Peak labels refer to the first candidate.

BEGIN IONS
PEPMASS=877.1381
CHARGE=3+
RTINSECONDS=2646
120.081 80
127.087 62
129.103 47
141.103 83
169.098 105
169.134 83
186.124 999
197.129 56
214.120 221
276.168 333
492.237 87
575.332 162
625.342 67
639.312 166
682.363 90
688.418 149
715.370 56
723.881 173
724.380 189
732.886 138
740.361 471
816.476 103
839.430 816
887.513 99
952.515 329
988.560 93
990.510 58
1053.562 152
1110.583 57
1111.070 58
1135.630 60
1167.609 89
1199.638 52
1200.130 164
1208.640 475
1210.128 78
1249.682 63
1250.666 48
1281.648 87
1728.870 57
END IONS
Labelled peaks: [(276.17, "y2 +TR"), (639.31, "y5 +FTD"), (740.36, "y6 +T"), (839.43, "y7 +V"), (952.52, "y8 +I"), (1053.56, "y9 +T"), (1167.61, "y10 +N"), (1281.65, "y11 +N"), (1728.87, "y15"), (1110.58, "y20^2"), (1208.64, "y22^2 +PV"), (214.12, "b2 +NV"), (1199.64, "y22-H2O^2"), (1200.13, "y22-NH3^2"), (186.12, "a2"), (169.13, "int. VP-CO"), (197.13, "int. VP"), (575.33, "int. PVGLAH"), (120.08, "immonium F")]
Suggested sequence: NVPVGLAHIQATFNNTIVTFTDTR
Match confidence: 99%
Formula: C117H185N33O36; Monoisotopic mass: 2628.3660 Da; Explained intensity: 72%; Bond coverage: 11 of 23; Protein: Small ribosomal subunit protein uS11 (rpsK, Q72CF6); Protein positions: 15-38; Species: Nitratidesulfovibrio vulgaris; Neutral mass: 2628.392 Da

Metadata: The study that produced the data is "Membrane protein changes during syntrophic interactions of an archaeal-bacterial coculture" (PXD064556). Species listed for the study: Nitratidesulfovibrio vulgaris str. Hildenborough and Methanococcus maripaludis S2. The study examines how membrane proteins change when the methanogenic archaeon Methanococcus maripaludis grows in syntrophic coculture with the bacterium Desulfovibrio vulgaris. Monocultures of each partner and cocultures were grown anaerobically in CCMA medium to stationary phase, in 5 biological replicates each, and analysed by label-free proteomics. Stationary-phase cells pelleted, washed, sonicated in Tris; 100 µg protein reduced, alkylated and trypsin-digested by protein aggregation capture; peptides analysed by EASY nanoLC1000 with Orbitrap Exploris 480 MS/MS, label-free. The sample: material: whole cells; medium: CCMA medium, anaerobic, 37 °C; time: stationary phase. Digestion protease: trypsin. Measured on Orbitrap Exploris 480 (HCD).